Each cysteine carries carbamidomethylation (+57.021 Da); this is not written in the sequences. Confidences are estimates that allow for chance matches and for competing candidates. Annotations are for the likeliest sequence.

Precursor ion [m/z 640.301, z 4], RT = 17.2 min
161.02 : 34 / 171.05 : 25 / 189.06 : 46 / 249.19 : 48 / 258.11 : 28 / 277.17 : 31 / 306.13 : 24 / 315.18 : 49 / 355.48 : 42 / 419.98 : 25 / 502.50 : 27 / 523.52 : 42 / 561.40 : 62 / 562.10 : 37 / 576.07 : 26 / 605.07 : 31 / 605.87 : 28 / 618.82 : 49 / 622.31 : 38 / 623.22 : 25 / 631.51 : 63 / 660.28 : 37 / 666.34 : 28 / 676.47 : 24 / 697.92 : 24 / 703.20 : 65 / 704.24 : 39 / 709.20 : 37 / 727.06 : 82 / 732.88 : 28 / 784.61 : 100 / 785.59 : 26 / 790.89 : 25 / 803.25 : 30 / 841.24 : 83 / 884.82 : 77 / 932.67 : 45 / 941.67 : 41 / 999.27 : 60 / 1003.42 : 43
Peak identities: 161.02 a2 | 171.05 b2-H2O | 189.06 b2 | 258.11 b3-H2O | 523.52 y13³⁺ | 561.40 y9²⁺ or y14³⁺ | 666.34 y17³⁺ | 676.47 y11²⁺ | 709.20 y6 or y18³⁺ | 727.06 y12²⁺ | 732.88 y19³⁺ | 784.61 y13²⁺ | 790.89 y21³⁺ | 841.24 y14²⁺ | 884.82 y15²⁺ | 941.67 y16²⁺
Best hit: STSSAENNSLDTDDHFKPSPRPR
Estimated confidence: 0.99
Mods: none | Formula: C105H164N34O41 | Backbone bonds with an ion: 9 of 22 | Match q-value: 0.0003 | From protein: Microtubule-associated protein 9 (MAP9, Q49MG5) | Protein's organism: Homo sapiens | Neutral mass: 2557.175 Da | Order not fixed by the main ion series: S1-T2, A5-E6, D13-R23

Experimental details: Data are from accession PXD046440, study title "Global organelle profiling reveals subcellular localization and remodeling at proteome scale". The study covers Homo sapiens and Human coronavirus OC43. Sample conditions: strain: HEK293; material: cells. Protein digestion was performed with trypsin. MS2 spectra: HCD, acquired on Orbitrap Fusion Lumos. Fragment m/z values are accurate only to about 0.5.